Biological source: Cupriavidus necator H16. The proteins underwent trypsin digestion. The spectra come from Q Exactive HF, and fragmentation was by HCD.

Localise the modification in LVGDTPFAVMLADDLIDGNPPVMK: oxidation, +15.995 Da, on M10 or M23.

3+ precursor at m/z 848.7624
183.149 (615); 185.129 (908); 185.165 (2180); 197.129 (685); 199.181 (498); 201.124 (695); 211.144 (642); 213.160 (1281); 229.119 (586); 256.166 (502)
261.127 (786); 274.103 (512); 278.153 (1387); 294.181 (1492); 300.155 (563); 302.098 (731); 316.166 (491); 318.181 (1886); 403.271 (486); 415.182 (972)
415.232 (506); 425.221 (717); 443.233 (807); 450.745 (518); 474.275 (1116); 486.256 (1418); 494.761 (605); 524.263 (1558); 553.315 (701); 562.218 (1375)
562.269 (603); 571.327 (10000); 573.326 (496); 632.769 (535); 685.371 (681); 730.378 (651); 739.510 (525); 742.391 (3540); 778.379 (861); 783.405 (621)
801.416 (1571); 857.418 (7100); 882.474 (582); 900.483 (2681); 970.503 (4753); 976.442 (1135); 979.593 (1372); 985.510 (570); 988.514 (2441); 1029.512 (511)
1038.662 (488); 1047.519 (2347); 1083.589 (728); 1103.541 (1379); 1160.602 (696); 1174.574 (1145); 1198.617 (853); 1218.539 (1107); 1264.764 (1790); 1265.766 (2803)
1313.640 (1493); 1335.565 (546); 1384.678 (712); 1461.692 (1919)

The fragment evidence, y5 at 571.327, y8 at 857.418 and y9 at 970.503, agrees with M10 but not with M23. site: M10 | peptide: LVGDTPFAVM(ox)LADDLIDGNPPVMK.

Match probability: 99%
Peak annotations: 278.153 is y2, 474.275 is y4, 571.327 is y5, 685.371 is y6, 742.391 is y7, 857.418 is y8, 970.503 is y9, 1083.589 is y10, 1198.617 is y11, 1313.640 is y12, 1384.678 is y13, 213.160 is b2, 486.256 is b5, 730.378 is b7, 801.416 is b8, 900.483 is b9, 1047.519 is b10, 1160.602 is b11, 1461.692 is b14, 261.127 is y2-NH3, 783.405 is b8-H2O, 882.474 is b9-H2O, 1029.512 is b10-H2O, 185.165 is a2, 185.129 is int LA, 197.129 is int PV, 201.124 is int DL-CO, 229.119 is int DL, 274.103 is int GDT, 294.181 is int PPV, 300.155 is int LAD, 302.098 is int ADD, 316.166 is int PFA, 318.181 is int FAV, 415.182 is int LADD, 415.232 is int PFAV, 425.221 is int PPVM, 562.269 is int PFAVM(ox)